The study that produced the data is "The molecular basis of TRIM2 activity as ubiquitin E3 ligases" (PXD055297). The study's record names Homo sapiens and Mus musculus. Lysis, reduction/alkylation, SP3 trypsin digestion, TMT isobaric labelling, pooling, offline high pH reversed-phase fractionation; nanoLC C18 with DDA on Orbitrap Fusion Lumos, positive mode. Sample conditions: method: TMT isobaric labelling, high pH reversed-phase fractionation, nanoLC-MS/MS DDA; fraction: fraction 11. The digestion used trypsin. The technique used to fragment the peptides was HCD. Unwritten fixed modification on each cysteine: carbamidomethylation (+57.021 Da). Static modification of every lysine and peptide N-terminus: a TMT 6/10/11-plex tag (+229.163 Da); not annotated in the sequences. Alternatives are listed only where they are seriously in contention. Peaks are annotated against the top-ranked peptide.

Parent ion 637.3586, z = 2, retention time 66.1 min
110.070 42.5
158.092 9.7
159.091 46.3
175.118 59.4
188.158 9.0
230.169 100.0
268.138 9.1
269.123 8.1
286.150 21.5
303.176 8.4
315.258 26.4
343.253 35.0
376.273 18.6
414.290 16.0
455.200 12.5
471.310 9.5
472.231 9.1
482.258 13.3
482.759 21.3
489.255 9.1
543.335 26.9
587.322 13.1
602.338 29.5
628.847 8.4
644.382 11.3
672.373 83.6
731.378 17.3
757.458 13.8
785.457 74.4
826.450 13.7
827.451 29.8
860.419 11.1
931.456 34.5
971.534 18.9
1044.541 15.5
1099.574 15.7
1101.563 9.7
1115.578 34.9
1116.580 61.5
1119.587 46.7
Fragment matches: 158.092 = y1-NH3, 159.091 = imm. W, 175.118 = y1, 230.169 = intact tag, 286.150 = y2-NH3, 303.176 = y2, 315.258 = a1, 343.253 = b1, 414.290 = b2, 472.231 = y3-NH3, 489.255 = y3, 543.335 = b3, 602.338 = y4, 628.847 = precursor-NH3²⁺, 644.382 = a4, 672.373 = b4, 731.378 = y5, 757.458 = a5, 785.457 = b5, 860.419 = y6, 931.456 = y7, 971.534 = b6
Sequences that fit: {"LAEELWQR": 0.99}
PTMs: only the fixed ones | Molecular formula: C55[13C]4H93N14[15N]O16 | Theoretical neutral mass: 1272.7029 Da | Precursor error: -0.2 ppm | Matched intensity: 64% | Order not fixed by the main ion series: none